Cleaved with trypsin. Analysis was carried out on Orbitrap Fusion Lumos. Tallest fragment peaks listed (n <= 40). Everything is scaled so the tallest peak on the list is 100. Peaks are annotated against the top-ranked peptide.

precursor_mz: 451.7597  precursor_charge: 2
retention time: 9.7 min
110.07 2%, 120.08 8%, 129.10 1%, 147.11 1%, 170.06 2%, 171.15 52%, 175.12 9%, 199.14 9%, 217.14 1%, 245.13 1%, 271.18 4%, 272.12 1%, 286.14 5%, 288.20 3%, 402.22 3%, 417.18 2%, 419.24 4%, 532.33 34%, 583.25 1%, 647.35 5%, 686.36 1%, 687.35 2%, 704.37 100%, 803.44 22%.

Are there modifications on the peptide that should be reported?
No, there is none to report.

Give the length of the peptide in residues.
It has 8 residues.

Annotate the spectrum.
175.12 (y1 +R) | 288.20 (y2 +L) | 419.24 (y3 +M) | 532.33 (y4 +L) | 647.35 (y5 +D) | 704.37 (y6 +G) | 803.44 (y7 +V) | 199.14 (b2 +VV) | 271.18 (y2-NH3) | 402.22 (y3-NH3) | 686.36 (y6-H2O) | 687.35 (y6-NH3) | 171.15 (a2) | 217.14 (internal LM-CO) | 245.13 (internal LM) | 272.12 (internal VGD) | 286.14 (internal GDL) | 417.18 (internal GDLM)

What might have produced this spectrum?
#1 VVGDLMLR (confident, 99%)